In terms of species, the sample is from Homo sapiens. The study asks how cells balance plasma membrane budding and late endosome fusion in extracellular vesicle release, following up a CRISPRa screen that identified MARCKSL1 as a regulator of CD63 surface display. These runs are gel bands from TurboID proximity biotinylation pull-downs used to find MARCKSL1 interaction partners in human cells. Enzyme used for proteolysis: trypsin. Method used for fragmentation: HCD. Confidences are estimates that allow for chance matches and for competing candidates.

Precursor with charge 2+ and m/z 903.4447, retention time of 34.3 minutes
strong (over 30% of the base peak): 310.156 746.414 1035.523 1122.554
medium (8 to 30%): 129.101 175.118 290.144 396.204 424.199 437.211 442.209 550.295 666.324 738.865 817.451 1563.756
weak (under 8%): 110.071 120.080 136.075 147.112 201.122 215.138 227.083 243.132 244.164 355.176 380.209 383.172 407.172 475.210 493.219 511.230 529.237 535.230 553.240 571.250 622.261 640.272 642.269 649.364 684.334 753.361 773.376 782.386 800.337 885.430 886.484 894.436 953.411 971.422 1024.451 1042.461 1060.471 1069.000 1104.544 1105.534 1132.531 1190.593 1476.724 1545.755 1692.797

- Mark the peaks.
  1122.554 (y10+); 746.414 (y6+); 1035.523 (y9+); 437.211 (y3+); 817.451 (y7+); 424.199 (int. SK(bio)-H2O); 175.118 (y1+); 442.209 (int. SK(bio)); 550.295 (y4+); 1563.756 (y12+); 666.324 (b4-H2O+); 738.865 (y11++); 290.144 (y2+); 215.138 (a2+); 529.237 (int. SK(bio)S); 782.386 (y12++); 1104.544 (y10-H2O+); 243.132 (b2+); 773.376 (y12-H2O++); 120.080 (imm(F)); 894.436 (precursor-H2O++); 1476.724 (y11+); 511.230 (int. SK(bio)S-H2O); 753.361 (b5-H2O+); 553.240 (int. ESK(bio)-H2O); 571.250 (int. ESK(bio)); 684.334 (b4+); 1042.461 (b8-H2O+); 649.364 (y5+); 1060.471 (b8+); 971.422 (b7-H2O+); 1105.534 (y10-NH3+); 1692.797 (y13+); 1545.755 (y12-H2O+)

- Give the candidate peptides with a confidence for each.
  IESK(bio)SMSAPVIFDR, probability 0.90

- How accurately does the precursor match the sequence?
  A theoretical m/z of 903.4499 puts the error at -5.7 ppm.

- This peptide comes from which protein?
  Sorting nexin-2 (SNX2, O60749), residues 113 to 126.

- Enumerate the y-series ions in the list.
  y1, y2, y3, y4, y5, y6, y7, y9, y10, y11, y12 and y13.